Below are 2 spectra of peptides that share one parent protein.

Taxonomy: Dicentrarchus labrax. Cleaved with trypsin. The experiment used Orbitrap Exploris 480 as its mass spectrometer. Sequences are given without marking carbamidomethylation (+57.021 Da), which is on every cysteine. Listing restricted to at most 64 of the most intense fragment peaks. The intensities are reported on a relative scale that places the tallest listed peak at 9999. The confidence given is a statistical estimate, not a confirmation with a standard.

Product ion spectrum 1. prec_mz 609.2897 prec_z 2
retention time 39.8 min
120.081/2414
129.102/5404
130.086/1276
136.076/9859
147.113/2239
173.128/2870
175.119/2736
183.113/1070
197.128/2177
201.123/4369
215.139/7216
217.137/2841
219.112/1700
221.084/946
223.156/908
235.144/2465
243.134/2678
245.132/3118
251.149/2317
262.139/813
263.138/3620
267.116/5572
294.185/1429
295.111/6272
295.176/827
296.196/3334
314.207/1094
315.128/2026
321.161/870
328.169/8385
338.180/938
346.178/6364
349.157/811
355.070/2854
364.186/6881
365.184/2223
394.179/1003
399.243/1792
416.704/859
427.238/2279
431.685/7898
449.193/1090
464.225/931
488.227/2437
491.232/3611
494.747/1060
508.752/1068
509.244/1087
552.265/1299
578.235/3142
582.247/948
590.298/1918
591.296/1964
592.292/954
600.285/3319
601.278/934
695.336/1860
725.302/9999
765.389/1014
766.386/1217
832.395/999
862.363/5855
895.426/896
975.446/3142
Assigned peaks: 175.119 = y1; 449.193 = y3; 578.235 = y4; 725.302 = y5; 862.363 = y6; 431.685 = y6 2+; 975.446 = y7; 488.227 = y7 2+; 243.134 = b2; 215.139 = a2; 600.285 = prec-H2O 2+; 120.081 = F immonium
Top candidate: EILHFECNR (99%)

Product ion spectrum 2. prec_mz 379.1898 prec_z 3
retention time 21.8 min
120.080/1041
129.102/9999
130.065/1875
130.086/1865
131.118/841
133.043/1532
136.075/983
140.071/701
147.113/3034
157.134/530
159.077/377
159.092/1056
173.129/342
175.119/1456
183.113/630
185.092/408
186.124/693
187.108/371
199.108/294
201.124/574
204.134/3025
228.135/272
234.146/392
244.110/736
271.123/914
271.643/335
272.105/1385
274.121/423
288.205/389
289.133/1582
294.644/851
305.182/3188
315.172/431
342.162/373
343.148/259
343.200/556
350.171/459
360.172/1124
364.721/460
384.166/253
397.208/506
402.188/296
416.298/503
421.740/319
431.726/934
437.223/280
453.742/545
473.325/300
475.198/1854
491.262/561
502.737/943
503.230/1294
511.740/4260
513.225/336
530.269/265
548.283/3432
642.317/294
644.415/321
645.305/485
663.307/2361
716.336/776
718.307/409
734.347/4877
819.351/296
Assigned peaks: 147.113 = y1; 204.134 = y2; 305.182 = y3; 491.262 = y4; 548.283 = y5; 663.307 = y6; 734.347 = y7; 431.726 = y8 2+; 511.740 = y9 2+; 274.121 = b2; 294.644 = b5 2+; 645.305 = b6; 129.102 = y1-H2O; 130.086 = y1-NH3; 186.124 = y2-H2O; 187.108 = y2-NH3; 530.269 = y5-H2O; 716.336 = y7-H2O; 502.737 = y9-H2O 2+; 503.230 = y9-NH3 2+; 159.077 = internal TG; 244.110 = internal GW; 289.133 = internal CK; 360.172 = internal CKA; 475.198 = internal CKAN[Deamidated]; 133.043 = C(cam) immonium; 159.092 = W immonium
Top candidate: ICKAN[Deamidated]GWTGK (99%)

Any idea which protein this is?
Sushi domain-containing protein (A0A8C4NNZ1).

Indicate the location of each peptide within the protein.
EILHFECNR (231-239), ICKANGWTGK (540-549).

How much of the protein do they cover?
Covered residues: 19/1129 (2%).